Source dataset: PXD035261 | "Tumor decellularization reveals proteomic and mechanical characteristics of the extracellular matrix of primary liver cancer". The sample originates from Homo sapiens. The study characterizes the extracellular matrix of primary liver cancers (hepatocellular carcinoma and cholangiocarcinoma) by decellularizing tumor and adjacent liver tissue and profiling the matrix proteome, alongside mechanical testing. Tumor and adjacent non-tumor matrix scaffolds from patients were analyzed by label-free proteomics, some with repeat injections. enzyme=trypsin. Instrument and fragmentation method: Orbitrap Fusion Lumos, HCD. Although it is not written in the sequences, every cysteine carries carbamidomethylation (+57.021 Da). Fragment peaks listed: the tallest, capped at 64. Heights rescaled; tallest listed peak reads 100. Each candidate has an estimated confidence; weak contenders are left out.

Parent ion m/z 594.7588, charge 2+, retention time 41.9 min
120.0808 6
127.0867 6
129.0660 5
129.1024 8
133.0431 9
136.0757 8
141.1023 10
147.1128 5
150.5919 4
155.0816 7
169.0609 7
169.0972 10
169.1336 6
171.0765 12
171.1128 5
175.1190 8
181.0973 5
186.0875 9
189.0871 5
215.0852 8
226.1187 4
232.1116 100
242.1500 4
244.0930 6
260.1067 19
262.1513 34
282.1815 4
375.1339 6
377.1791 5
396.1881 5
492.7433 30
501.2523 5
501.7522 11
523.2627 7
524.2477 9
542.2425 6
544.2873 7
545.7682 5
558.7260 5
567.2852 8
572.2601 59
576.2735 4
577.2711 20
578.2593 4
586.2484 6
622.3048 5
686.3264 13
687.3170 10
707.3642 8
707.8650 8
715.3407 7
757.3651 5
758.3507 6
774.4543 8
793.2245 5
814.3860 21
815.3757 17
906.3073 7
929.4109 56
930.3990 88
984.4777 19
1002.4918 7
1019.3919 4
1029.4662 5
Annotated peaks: 120.0808: imm(F), 133.0431: a1, 136.0757: imm(Y), 175.1190: y1, 232.1116: a2, 244.0930: internal-DGA, 260.1067: b2, 262.1513: y2, 375.1339: b3, 523.2627: y4, 586.2484: precursor-17^2, 686.3264: y5, 757.3651: y6, 814.3860: y7, 929.4109: y8
First choice: CVDGAYFNSR (prob. 0.99)
PTMs: only the fixed ones; Chemical formula: C50H73N15O17S; Monoisotopic mass: 1187.5030 Da; Error: +0.1 ppm; Bonds covered: 7 of 9; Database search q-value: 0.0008; From protein: Sushi repeat-containing protein SRPX (SRPX, P78539); Protein positions: 133-142